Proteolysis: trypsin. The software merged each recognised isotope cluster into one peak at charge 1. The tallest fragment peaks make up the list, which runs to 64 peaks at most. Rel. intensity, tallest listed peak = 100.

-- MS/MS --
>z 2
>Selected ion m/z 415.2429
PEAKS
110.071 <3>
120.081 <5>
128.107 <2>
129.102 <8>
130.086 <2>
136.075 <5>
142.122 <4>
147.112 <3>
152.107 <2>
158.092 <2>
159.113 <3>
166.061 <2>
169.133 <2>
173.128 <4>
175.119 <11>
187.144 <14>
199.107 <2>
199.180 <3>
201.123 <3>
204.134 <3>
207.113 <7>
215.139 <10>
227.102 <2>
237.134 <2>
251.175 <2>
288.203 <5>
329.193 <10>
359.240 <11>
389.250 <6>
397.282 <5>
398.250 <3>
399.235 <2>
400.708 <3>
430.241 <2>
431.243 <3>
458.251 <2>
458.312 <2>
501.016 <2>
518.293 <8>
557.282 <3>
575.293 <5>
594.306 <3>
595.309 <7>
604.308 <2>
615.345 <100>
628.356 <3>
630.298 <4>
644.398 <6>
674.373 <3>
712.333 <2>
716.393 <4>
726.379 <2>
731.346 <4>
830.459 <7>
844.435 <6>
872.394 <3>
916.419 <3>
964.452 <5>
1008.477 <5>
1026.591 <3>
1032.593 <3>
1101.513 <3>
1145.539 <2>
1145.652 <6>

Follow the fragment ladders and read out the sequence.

The uncharged mass of the precursor at m/z 415.2429 (2+) is 828.471 Da.

Reading the y ions from the C-terminus, with water plus a proton (19.018) as the start:
y1 175.119: +156.101 = R
y3 389.250: +214.131 = possibly L/I + T
y4 518.293: +129.043 = E
y5 615.345: +97.052 = P
y6 716.393: +101.048 = T
End of the y ladder to MH+: 113.09 = L/I

Combined: LTPE[gap 214.131]R. These steps give only the mass of each gap. L stands for leucine or isoleucine, which have the same mass.

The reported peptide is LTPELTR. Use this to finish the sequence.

LT weighs 214.132, for the gap of 214.131.
Its calculated mass is 828.471 Da, and the precursor gives 828.471.

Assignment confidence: good
Assigned peaks: y1 175.119 | y3 389.250 | y4 518.293 | y5 615.345 | y6 716.393 | b2 215.139 | y1-NH3 158.092 | a2 187.144 | internal TP 199.107 | internal PE 227.102